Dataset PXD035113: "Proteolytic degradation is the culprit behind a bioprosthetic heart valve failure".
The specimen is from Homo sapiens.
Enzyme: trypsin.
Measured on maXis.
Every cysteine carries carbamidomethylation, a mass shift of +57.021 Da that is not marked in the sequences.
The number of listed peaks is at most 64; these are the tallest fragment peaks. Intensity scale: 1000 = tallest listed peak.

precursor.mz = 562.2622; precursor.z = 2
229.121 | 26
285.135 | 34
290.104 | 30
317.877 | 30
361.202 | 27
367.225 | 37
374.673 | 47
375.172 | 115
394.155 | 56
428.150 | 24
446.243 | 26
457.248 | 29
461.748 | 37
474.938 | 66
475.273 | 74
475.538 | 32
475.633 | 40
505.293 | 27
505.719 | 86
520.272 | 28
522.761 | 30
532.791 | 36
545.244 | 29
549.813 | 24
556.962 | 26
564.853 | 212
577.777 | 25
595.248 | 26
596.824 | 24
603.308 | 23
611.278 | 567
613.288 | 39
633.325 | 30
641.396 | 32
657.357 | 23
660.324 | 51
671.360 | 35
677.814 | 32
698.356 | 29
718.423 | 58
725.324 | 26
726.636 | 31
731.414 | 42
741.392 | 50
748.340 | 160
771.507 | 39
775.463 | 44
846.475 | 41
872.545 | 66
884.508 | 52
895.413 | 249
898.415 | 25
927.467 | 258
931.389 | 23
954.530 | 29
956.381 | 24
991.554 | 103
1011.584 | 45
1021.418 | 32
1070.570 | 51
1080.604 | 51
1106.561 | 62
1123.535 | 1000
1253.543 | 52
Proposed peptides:
* LDFHFSSDR (prob. 99%)
Elemental formula: C50H70N14O16 | Precursor error: +0.4 ppm | Intensity explained: 25% | Bonds covered: 5 of 8 | Taxon: Homo sapiens | Residues whose order the peaks leave open: S6-R9
Ion assignments:
229.121 | 26 b2
285.135 | 34 ?
290.104 | 30 ?
317.877 | 30 ?
361.202 | 27 ?
367.225 | 37 ?
374.673 | 47 y6++
375.172 | 115 ?
394.155 | 56 ?
428.150 | 24 ?
446.243 | 26 ?
457.248 | 29 ?
461.748 | 37 ?
474.938 | 66 ?
475.273 | 74 ?
475.538 | 32 ?
475.633 | 40 ?
505.293 | 27 ?
505.719 | 86 y8++
520.272 | 28 ?
522.761 | 30 ?
532.791 | 36 ?
545.244 | 29 ?
549.813 | 24 ?
556.962 | 26 ?
564.853 | 212 ?
577.777 | 25 ?
595.248 | 26 ?
596.824 | 24 ?
603.308 | 23 ?
611.278 | 567 y5
613.288 | 39 ?
633.325 | 30 ?
641.396 | 32 ?
657.357 | 23 ?
660.324 | 51 b5
671.360 | 35 ?
677.814 | 32 ?
698.356 | 29 ?
718.423 | 58 ?
725.324 | 26 ?
726.636 | 31 ?
731.414 | 42 ?
741.392 | 50 ?
748.340 | 160 y6
771.507 | 39 ?
775.463 | 44 ?
846.475 | 41 ?
872.545 | 66 ?
884.508 | 52 ?
895.413 | 249 y7
898.415 | 25 ?
927.467 | 258 ?
931.389 | 23 b8-H2O
954.530 | 29 ?
956.381 | 24 ?
991.554 | 103 ?
1011.584 | 45 ?
1021.418 | 32 ?
1070.570 | 51 ?
1080.604 | 51 ?
1106.561 | 62 ?
1123.535 | 1000 ?
1253.543 | 52 ?